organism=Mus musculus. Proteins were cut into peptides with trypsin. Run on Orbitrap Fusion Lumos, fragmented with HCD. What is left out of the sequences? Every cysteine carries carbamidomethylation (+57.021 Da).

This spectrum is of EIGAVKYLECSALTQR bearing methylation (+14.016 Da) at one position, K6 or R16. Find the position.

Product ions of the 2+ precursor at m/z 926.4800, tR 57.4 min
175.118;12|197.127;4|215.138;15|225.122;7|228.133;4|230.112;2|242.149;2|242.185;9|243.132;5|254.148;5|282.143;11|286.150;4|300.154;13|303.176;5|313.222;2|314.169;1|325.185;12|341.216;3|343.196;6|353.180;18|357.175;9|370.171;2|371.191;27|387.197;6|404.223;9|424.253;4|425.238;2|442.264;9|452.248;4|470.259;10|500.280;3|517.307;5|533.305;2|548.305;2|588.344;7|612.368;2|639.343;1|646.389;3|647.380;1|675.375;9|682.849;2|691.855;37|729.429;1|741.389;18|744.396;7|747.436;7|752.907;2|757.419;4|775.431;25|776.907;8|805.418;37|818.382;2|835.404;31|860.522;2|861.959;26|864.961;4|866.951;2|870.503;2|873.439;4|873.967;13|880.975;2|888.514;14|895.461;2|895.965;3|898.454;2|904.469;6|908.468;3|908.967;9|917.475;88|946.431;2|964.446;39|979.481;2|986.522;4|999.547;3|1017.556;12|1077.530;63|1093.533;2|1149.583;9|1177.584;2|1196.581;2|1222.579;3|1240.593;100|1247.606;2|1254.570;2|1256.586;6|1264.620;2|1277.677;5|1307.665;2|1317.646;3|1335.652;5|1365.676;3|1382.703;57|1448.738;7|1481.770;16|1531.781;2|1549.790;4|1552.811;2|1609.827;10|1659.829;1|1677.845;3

So it is K6: EIGAVK[+14.0157]YLECSALTQR. On the basis of y8 at 964.446, y9 at 1077.530 and y10 at 1240.593, the site that fits is K6, not R16.

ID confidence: 90%
Fragment matches: 175.118: y1, 303.176: y2, 404.223: y3, 517.307: y4, 588.344: y5, 675.375: y6, 835.404: y7, 964.446: y8, 1077.530: y9, 1240.593: y10, 1382.703: y11, 691.855: y11^2, 1481.770: y12, 741.389: y12^2, 1552.811: y13, 776.907: y13^2, 1609.827: y14, 805.418: y14^2, 861.959: y15^2, 243.132: b2, 300.154: b3, 371.191: b4, 470.259: b5, 612.368: b6, 775.431: b7, 888.514: b8, 1017.556: b9, 1177.584: b10, 1264.620: b11, 1335.652: b12, 1448.738: b13, 1549.790: b14, 1677.845: b15, 286.150: y2-NH3, 387.197: y3-NH3, 500.280: y4-NH3, 818.382: y7-NH3, 946.431: y8-H2O, 1222.579: y10-H2O, 1365.676: y11-NH3, 682.849: y11-H2O^2, 225.122: b2-H2O, 282.143: b3-H2O, 353.180: b4-H2O, 452.248: b5-H2O, 757.419: b7-H2O, 870.503: b8-H2O, 999.547: b9-H2O, 1317.646: b12-H2O, 1531.781: b14-H2O, 1659.829: b15-H2O, 215.138: a2, 343.196: a4, 442.264: a5, 747.436: a7, 860.522: a8, 1307.665: a12, 917.475: precursor-H2O^2, 228.133: internal-GAV, 230.112: internal-TQ, 242.149: internal-IGA, 242.185: internal-VK[+14.0157], 313.222: internal-AVK[+14.0157], 341.216: internal-IGAV, 548.305: internal-K[+14.0157]YLE